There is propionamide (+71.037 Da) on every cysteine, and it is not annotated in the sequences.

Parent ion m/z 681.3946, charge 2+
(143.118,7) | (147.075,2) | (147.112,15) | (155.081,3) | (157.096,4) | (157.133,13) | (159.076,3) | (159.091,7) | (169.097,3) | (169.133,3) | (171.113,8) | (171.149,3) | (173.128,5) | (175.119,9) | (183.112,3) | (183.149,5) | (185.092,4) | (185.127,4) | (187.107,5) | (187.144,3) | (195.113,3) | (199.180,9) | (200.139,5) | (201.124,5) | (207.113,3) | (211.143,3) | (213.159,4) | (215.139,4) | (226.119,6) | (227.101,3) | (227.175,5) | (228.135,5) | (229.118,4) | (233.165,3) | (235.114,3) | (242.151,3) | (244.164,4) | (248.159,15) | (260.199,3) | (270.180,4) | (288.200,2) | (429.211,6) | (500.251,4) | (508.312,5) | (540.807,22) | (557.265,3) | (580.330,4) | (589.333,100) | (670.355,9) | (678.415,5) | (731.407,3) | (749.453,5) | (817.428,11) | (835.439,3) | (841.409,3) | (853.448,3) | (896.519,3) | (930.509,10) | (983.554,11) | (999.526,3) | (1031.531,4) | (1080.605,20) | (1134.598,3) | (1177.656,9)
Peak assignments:
147.112  y1
248.159  y2
508.312  y4
678.415  y6
749.453  y7
896.519  y8
983.554  y9
1080.605  y10
540.807  y10++
1177.656  y11
589.333  y11++
185.127  b2
580.330  y11-H2O++
157.133  a2
143.118  int. GI-CO
157.096  int. PS-CO
171.113  int. GI
183.149  int. IP-CO
185.092  int. PS
187.144  int. LT-CO
195.113  int. PP
211.143  int. IP
215.139  int. LT
242.151  int. AGI
429.211  int. PPSF
500.251  int. PPSFA
Assignment: AIPPSFAGIFLTK (confidence 0.99)
PTMs: none
Calculated monoisotopic mass: 1360.7755 Da
Precursor mass error: -0.6 ppm
Cleavages seen: 9 of 12
Observed mass: 1360.775 Da
Specificity: one end was not made by the enzyme
Order taken from the database: A1-I2, G8-I9, F10-L11

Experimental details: The proteins had been digested by trypsin. MS/MS on Orbitrap Exploris 240, fragmentation by HCD.